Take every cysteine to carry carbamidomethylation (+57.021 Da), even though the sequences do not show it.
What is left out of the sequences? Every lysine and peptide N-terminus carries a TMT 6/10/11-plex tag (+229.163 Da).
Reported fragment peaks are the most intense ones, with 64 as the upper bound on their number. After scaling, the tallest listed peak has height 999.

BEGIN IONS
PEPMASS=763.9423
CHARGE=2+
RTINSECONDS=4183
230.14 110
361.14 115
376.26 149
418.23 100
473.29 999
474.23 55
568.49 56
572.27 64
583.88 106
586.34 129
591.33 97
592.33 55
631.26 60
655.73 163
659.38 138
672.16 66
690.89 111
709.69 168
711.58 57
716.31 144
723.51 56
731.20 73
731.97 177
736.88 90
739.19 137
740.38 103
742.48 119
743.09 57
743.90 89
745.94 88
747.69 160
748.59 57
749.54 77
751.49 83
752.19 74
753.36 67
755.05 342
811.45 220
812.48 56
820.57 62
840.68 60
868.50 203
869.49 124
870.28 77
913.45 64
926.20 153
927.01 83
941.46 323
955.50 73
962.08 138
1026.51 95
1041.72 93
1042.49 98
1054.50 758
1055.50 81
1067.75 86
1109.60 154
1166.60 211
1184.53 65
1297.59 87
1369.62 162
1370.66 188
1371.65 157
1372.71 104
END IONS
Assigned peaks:
m/z 361.14: b1
m/z 376.26: y1
m/z 418.23: b2
m/z 473.29: y2
m/z 474.23: y2 iso1
m/z 568.49: y3-18
m/z 572.27: b4
m/z 583.88: y11^2+
m/z 586.34: y3
m/z 631.26: a5
m/z 659.38: b5
m/z 716.31: b6
m/z 755.05: parent-18^2+
m/z 811.45: y6
m/z 812.48: y6 iso1
m/z 868.50: y7
m/z 869.49: y7 iso1
m/z 913.45: a9
m/z 941.46: b9
m/z 955.50: y8
m/z 1026.51: a10
m/z 1054.50: b10
m/z 1055.50: b10 iso1
m/z 1109.60: y10
m/z 1166.60: y11
Leading candidate: MGPGSGPGALPK, 0.99
Chemical formula: C62[13C]8H117N15[15N]2O18S
Monoisotopic mass: 1525.8692 Da
Precursor mass error: +0.5 ppm
Backbone bonds with an ion: 8 of 11
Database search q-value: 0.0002
Protein's organism: Homo sapiens
Order taken from the database: P3-G4, P7-A9

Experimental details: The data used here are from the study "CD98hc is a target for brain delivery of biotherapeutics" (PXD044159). organism=Homo sapiens. Protease used: trypsin. Spectra from Orbitrap Fusion, fragmentation method CID. The fragment scans are low resolution (about ±0.5 m/z).